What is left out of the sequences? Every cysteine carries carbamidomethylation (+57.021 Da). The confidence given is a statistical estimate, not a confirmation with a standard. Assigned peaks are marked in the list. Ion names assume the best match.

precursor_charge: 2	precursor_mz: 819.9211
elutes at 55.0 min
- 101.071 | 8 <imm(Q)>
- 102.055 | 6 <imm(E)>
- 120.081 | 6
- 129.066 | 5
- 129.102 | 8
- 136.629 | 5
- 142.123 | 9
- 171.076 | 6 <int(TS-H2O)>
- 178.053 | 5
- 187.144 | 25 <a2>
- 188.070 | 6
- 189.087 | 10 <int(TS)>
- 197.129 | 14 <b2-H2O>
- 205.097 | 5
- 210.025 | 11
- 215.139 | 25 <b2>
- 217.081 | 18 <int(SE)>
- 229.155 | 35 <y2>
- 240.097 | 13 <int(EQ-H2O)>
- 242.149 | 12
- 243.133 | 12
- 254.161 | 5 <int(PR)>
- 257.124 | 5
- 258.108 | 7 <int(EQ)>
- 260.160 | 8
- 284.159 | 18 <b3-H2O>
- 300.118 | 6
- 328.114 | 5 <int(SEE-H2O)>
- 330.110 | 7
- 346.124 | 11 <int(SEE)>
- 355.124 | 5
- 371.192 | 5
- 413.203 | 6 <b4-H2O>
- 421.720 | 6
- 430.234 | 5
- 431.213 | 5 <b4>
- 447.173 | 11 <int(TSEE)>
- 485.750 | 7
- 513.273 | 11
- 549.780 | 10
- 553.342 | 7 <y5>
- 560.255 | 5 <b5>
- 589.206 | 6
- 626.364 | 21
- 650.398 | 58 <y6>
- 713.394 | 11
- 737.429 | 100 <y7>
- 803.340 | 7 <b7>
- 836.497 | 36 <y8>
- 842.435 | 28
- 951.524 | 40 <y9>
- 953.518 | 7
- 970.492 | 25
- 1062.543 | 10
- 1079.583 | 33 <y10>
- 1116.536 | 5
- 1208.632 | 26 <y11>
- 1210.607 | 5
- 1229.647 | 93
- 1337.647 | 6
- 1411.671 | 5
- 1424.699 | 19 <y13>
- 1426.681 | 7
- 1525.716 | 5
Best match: ITSEEQDVSPRPAPL 0.98
Mods: none; Elemental formula: C70H115N19O26; Calculated monoisotopic mass: 1637.8261 Da; Precursor mass error: +1.0 ppm; Explained intensity: 59%; Cleavages seen: 9 of 14; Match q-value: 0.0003; Order not fixed by the main ion series: I1-T2, S3-E4, R11-A13, P14-L15

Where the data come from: The analysed material came from Homo sapiens. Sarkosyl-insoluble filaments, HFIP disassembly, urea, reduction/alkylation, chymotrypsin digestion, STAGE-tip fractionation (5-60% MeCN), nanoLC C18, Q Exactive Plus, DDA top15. Sample conditions: material: prefrontal cortex, sarkosyl-insoluble filament extract; clinical group: FTLD-TDP type C; extract: sarkosyl-insoluble, chymotrypsin digest; fraction: 1. Proteins were cut into peptides with chymotrypsin. Instrument: Q Exactive Plus; fragmentation: HCD.